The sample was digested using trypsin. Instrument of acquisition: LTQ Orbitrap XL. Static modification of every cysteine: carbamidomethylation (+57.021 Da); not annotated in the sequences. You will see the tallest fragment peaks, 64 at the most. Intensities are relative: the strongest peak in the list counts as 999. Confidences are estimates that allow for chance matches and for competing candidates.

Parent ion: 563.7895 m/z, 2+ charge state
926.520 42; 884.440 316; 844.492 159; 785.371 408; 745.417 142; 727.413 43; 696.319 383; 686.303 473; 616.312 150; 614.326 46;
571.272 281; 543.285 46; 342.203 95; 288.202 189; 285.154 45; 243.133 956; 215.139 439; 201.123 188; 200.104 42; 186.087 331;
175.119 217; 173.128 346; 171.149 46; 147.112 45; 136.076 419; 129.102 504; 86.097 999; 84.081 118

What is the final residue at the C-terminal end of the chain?
Arginine, symbol R.

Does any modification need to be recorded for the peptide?
Negative.

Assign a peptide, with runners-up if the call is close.
LEVVDGMHAR 0.99

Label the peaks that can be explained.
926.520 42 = unassigned; 884.440 316 = y8; 844.492 159 = unassigned; 785.371 408 = y7; 745.417 142 = unassigned; 727.413 43 = unassigned; 696.319 383 = unassigned; 686.303 473 = y6; 616.312 150 = unassigned; 614.326 46 = unassigned;
571.272 281 = y5; 543.285 46 = unassigned; 342.203 95 = b3; 288.202 189 = unassigned; 285.154 45 = unassigned; 243.133 956 = b2; 215.139 439 = a2; 201.123 188 = unassigned; 200.104 42 = unassigned; 186.087 331 = unassigned;
175.119 217 = y1; 173.128 346 = unassigned; 171.149 46 = unassigned; 147.112 45 = unassigned; 136.076 419 = unassigned; 129.102 504 = unassigned; 86.097 999 = imm. L/I; 84.081 118 = unassigned